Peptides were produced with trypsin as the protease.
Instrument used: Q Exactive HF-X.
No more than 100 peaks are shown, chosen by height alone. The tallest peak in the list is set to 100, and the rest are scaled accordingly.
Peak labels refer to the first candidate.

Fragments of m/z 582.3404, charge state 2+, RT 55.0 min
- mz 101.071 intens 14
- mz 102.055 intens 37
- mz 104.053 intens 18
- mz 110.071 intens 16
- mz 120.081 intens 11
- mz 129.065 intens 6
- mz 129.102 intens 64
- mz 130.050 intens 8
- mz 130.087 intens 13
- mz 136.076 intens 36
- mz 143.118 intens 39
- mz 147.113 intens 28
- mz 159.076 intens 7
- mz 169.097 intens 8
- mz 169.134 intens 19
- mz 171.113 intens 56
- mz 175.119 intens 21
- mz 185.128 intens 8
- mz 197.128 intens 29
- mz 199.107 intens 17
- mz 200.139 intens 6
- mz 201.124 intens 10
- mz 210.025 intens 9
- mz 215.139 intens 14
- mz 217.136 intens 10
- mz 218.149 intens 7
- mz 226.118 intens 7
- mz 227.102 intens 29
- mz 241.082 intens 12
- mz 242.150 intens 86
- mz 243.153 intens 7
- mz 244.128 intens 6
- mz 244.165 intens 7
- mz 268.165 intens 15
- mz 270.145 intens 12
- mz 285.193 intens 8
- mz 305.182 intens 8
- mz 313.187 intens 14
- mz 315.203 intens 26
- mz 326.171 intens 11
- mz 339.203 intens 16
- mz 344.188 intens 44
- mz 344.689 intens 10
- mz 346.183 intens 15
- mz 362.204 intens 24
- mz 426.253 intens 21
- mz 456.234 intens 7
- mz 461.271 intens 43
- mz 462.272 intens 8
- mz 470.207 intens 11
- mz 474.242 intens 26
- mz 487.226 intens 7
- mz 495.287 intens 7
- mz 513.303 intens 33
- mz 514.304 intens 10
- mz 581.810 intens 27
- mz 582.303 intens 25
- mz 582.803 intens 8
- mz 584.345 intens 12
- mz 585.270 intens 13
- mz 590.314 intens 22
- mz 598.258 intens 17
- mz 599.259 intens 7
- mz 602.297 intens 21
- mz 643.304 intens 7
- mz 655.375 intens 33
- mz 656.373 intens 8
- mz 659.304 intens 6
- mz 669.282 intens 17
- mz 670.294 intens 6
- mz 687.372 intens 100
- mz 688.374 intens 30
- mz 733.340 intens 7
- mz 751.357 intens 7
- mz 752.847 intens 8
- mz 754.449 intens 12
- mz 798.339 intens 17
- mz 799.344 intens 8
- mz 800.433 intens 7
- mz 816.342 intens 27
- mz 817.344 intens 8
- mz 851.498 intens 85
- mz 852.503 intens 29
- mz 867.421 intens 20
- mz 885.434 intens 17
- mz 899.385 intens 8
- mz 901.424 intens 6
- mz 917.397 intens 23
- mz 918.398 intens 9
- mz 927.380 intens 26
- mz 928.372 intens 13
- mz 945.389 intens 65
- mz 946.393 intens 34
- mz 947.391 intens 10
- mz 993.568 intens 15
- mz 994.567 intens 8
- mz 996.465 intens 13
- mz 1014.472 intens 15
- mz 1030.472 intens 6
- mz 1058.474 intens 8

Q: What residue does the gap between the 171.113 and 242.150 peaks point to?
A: The gap amounts to 71.037; the matching residue is alanine (A) at residue mass 71.037.

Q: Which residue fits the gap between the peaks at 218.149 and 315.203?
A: Subtraction gives 97.054, which matches the residue mass of proline (P) (97.053).

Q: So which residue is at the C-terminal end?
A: K (lysine).

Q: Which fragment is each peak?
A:
* 147.113 = y1 +K
* 218.149 = y2 +A
* 315.203 = y3 +P
* 513.303 = y5 +PT
* 584.345 = y6 +A
* 655.375 = y7 +A
* 754.449 = y8 +V
* 851.498 = y9 +P
* 426.253 = y9++
* 993.568 = y11 +AA
* 171.113 = b2 +AV
* 242.150 = b3 +A
* 313.187 = b4 +A
* 129.102 = y1-H2O
* 130.087 = y1-NH3
* 200.139 = y2-H2O
* 201.124 = y2-NH3
* 143.118 = a2
* 285.193 = a4
* 268.165 = internal-APV
* 270.145 = internal-APT
* 339.203 = internal-VAAP
* 243.153 = b3 iso1
* 514.304 = y5 iso1
* 656.373 = y7 iso1
* 852.503 = y9 iso1
* 994.567 = y11 iso1

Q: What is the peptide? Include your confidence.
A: AVAAPVAAPTPAK
Chance of being right: 99%
Competing matches: n/a

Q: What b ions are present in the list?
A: b2, b3 and b4.

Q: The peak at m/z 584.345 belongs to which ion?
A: For m/z 584.345, the assignment is y6: the last 6 residues (APTPAK), charge 1+.

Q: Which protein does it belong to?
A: H15 domain-containing protein (DPMN_191153, A0A9D3XZ11, Dreissena polymorpha), residues 5 to 17; the same sequence is also encoded elsewhere (other genes: 4).

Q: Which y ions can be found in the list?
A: y1, y2, y3, y5, y6, y7, y8, y9 and y11.